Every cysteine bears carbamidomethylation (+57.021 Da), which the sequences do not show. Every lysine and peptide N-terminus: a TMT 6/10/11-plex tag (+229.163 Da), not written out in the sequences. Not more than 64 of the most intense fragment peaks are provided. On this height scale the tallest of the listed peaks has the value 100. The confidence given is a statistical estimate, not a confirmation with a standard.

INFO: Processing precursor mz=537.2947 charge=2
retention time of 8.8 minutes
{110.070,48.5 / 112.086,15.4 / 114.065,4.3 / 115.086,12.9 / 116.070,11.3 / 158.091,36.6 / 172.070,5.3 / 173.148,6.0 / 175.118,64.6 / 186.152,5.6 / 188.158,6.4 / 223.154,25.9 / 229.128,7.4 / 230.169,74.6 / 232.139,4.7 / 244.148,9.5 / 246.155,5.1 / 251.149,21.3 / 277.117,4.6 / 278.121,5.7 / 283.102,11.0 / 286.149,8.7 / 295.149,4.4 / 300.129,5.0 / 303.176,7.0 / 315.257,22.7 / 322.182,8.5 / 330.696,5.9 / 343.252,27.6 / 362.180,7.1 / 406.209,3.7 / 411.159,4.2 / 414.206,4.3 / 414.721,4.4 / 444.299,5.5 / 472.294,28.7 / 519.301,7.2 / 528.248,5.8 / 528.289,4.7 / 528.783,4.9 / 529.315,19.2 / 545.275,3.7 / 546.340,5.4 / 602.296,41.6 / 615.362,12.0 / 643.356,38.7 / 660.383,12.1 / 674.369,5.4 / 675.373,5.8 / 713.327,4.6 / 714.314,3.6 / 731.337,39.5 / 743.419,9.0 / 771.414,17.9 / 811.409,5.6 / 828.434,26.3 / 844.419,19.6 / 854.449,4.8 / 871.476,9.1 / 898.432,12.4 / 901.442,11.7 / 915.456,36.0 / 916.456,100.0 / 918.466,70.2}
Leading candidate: IEGNQGAR
Assignment confidence: secure
Modified residues: only the fixed ones | Formula: C41[13C]4H77N14[15N]O15 | Precursor mass error: -7.4 ppm | Matched intensity: 52% | Precursor neutral mass: 1072.575 Da | Order taken from the database: none
Peak labels: {"230.169": "intact tag", "175.118": "y1", "602.296": "y6", "731.337": "y7", "643.356": "b4", "158.091": "y1-NH3", "472.294": "b2", "343.252": "b1", "828.434": "b6", "315.257": "a1", "529.315": "b3", "771.414": "b5", "112.086": "imm(R-NH3)", "615.362": "a4", "743.419": "a5", "286.149": "y3-NH3", "229.128": "y2-NH3", "303.176": "y3", "528.248": "y5-NH3", "811.409": "b6-NH3", "444.299": "a2", "172.070": "int. GN", "246.155": "y2", "300.129": "int. GNQ", "528.783": "prec-NH3^2", "528.289": "prec-H2O^2", "713.327": "y7-H2O", "414.206": "y4-NH3", "545.275": "y5", "714.314": "y7-NH3"}

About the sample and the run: The proteins had been digested by trypsin. How were the ions fragmented? By HCD.